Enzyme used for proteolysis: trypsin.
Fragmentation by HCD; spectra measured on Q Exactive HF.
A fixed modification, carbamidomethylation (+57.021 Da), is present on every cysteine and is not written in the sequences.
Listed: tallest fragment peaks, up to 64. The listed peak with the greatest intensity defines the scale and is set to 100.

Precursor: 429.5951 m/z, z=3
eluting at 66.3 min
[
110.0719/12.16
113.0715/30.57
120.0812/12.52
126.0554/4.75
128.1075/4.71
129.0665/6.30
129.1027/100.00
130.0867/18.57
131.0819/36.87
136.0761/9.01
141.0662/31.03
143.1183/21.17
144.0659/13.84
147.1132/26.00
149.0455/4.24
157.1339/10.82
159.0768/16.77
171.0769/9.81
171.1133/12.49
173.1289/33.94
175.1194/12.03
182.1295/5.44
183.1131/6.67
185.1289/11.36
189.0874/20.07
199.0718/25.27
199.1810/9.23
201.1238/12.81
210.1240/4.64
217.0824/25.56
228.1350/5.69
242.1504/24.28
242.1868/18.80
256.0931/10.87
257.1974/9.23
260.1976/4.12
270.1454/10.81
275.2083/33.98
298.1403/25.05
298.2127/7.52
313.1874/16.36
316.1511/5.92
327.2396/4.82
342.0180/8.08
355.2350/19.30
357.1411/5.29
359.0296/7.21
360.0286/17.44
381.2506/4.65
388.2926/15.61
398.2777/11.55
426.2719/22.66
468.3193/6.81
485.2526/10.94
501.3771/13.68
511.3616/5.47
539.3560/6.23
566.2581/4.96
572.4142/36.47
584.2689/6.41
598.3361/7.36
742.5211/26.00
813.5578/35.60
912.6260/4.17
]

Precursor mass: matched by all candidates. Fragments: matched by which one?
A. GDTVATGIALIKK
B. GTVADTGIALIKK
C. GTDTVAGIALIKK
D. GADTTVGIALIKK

Answer: C
Matched b and y fragment ions: 6 for A, 7 for B, 9 for C and 7 for D.

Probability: 99%
Marked peaks: 147.1132 y1+ +K, 275.2083 y2+ +K, 388.2926 y3+ +I, 501.3771 y4+ +L, 572.4142 y5+ +A, 742.5211 y7+ +GI, 813.5578 y8+ +A, 912.6260 y9+ +V, 159.0768 b2+ +GT, 129.1027 y1-H2O+, 130.0867 y1-NH3+, 257.1974 y2-H2O+, 141.0662 b2-H2O+, 256.0931 b3-H2O+, 357.1411 b4-H2O+, 584.2689 b7-H2O+, 131.0819 a2+, 228.1350 int. VAG, 242.1504 int. AGI, 298.1403 int. DTV-H2O, 298.2127 int. IAL, 313.1874 int. AGIA, 316.1511 int. DTV, 355.2350 int. GIAL